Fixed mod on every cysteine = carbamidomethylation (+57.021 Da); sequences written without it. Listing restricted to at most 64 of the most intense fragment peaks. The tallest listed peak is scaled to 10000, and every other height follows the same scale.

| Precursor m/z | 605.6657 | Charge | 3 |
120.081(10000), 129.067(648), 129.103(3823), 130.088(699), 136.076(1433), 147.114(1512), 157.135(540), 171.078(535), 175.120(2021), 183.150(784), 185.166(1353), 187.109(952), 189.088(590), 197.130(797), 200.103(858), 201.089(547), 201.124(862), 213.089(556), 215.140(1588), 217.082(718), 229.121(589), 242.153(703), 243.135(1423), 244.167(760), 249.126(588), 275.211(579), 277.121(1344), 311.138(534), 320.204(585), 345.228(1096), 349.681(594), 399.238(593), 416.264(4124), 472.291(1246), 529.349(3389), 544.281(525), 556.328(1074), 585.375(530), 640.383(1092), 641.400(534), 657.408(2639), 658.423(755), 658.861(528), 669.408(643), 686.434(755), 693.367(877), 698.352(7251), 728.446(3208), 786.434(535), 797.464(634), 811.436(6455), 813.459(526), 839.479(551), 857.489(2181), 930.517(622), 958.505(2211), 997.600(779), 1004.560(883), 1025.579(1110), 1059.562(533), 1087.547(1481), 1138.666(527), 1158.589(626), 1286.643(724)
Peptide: [Acetyl]-SSRLPDIFEAQIAGLR
Match probability: 0.55
Not ruled out: something unlisted (0.45)
Observed mass: 1813.975 Da
Annotation:
| m/z | ion |
|---|---|
| 120.081 | immonium F |
| 698.352 | b6 |
| 811.436 | b7 |
| 416.264 | y4 |
| 529.349 | y5 |
| 728.446 | y7 |
| 657.408 | y6 |
| 958.505 | b8 |
| 857.489 | y8 |
| 175.120 | y1 |
| 1087.547 | b9 |
| 277.121 | internal FE |
| 345.228 | y3 |
| 640.383 | y6-NH3 |
| 1004.560 | y9 |
| 201.124 | internal DI-CO |
| 200.103 | internal AQ |
| 1286.643 | b11 |
| 217.082 | b2 |
| 242.153 | internal QI |
| 129.067 | internal AG |
| 1158.589 | b10 |
| 349.681 | b6++ |
| 399.238 | y4-NH3 |
| 189.088 | a2 |
| 229.121 | internal DI |
| 249.126 | internal FE-CO |
| 213.089 | internal PD |
| 839.479 | y8-H2O |
| 201.089 | internal EA |
| 544.281 | b9++ |

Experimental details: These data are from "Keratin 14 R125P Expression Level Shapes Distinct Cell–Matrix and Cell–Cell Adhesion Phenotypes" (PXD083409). The biological material was derived from Homo sapiens. Sample details: material: integrin adhesion complexes from keratinocytes; time: 72 h culture; extract: DTBP-crosslinked integrin adhesion complex isolation, in-gel trypsin digestion. enzyme=trypsin. The peptides were measured on Q Exactive HF.